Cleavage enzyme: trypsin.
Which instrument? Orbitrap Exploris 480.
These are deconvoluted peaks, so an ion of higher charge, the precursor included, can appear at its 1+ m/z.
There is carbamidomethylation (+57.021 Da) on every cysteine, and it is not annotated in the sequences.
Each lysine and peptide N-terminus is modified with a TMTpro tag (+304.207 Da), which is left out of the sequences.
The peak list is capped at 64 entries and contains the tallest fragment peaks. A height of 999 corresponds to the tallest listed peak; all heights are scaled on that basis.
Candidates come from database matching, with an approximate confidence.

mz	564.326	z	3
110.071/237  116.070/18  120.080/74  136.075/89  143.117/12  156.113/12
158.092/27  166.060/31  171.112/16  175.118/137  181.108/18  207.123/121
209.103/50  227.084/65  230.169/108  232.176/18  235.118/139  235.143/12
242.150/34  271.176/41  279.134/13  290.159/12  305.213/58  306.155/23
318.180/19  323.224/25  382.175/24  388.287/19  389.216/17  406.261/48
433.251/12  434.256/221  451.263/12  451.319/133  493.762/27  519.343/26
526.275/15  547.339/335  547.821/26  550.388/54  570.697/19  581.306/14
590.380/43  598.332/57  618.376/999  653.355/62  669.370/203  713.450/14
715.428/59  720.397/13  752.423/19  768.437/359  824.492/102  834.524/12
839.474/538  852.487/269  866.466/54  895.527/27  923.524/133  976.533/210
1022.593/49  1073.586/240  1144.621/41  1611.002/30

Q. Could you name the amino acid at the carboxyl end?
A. Residue: arginine (R).

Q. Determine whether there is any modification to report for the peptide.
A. None to report.

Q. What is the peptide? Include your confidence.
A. ELAPHAVAFYLR
Probability: 0.99
Next best: none close

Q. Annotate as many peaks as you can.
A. {"imm. H": 110.07, "imm. F": 120.08, "imm. Y": 136.08, "internal AV-CO": 143.12, "y1-NH3": 158.09, "internal AV": 171.11, "y1": 175.12, "internal HA-CO": 181.11, "internal PH-CO": 207.12, "internal HA": 209.10, "internal PH": 235.12, "internal AVA": 242.15, "y2-NH3": 271.18, "intact tag": 305.21, "internal APH": 306.16, "internal VAF": 318.18, "internal AFY": 382.18, "internal AVAF": 389.22, "a1": 406.26, "y3-H2O": 433.25, "b1": 434.26, "y3": 451.26, "a2": 519.34, "b2": 547.34, "y4-NH3": 581.31, "a3": 590.38, "y4": 598.33, "b3": 618.38, "y5": 669.37, "b4": 715.43, "y6": 768.44, "a5": 824.49, "y7": 839.47, "b5": 852.49, "a6": 895.53, "b6": 923.52, "y8": 976.53, "b7": 1022.59, "y9": 1073.59, "y10": 1144.62}

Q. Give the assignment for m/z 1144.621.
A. m/z 1144.621, ion y10, the last 10 residues (APHAVAFYLR), charge 1+.

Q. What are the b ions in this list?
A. b1, b2, b3, b4, b5, b6 and b7.

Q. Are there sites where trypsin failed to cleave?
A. It has none.

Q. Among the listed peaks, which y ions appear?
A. y1, y3, y4, y5, y6, y7, y8, y9 and y10.